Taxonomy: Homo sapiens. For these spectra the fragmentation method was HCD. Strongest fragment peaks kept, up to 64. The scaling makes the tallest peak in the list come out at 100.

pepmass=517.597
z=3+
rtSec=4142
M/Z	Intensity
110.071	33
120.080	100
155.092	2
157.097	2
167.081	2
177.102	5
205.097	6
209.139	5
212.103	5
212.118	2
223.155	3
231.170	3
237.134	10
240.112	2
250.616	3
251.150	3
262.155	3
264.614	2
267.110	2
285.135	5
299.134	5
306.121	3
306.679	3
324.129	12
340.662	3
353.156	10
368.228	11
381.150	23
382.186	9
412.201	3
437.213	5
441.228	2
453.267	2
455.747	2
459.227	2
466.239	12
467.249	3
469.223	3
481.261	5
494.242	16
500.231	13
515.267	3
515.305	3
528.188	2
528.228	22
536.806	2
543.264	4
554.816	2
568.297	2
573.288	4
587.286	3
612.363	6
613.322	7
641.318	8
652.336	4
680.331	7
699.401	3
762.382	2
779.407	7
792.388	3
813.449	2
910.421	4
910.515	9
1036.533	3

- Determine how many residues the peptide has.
  14 residues in total.

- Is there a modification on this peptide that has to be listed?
  No.

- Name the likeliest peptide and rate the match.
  {"FGGEHIPNSPFHVL": 0.99}

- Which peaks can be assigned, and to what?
  110.071 imm H, 120.080 imm F, 177.102 a2, 205.097 b2, 209.139 internal-HV-CO, 212.103 internal-PN, 223.155 internal-HI-CO, 231.170 y2, 237.134 internal-HV, 251.150 internal-HI, 264.614 b5 2+, 267.110 internal-EH, 285.135 internal-FH, 299.134 internal-PNS, 306.121 internal-GEH-H2O, 306.679 y5 2+, 324.129 internal-GEH, 368.228 y3, 381.150 internal-GGEH, 382.186 internal-PFH, 437.213 internal-GEHI, 455.747 y8 2+, 469.223 internal-SPFH, 515.305 y4, 528.228 b5